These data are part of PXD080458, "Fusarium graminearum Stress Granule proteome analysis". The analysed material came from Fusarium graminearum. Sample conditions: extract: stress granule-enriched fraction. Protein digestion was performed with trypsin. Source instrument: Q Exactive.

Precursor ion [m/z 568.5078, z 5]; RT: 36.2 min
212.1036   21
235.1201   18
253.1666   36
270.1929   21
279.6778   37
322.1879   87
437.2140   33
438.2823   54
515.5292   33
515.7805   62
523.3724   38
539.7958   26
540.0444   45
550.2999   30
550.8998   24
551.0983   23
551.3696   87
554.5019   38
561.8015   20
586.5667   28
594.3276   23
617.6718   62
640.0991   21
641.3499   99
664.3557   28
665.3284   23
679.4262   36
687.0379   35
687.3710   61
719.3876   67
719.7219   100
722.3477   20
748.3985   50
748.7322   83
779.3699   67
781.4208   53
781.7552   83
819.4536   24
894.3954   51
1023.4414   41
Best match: APNTIVSPHAAGGRPQGAEGLIADNLRR [90%]
Mods: none
Monoisotopic mass: 2837.5009 Da
Matched intensity: 41%
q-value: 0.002
Observed mass: 2837.503 Da
Labelled peaks:
279.6778 → y4++
617.6718 → y18+++
641.3499 → y19+++
687.0379 → y20+++
719.3876 → y21+++
748.3985 → y22+++
781.4208 → y23+++
687.3710 → y20+++ isotope
719.7219 → y21+++ isotope
748.7322 → y22+++ isotope
781.7552 → y23+++ isotope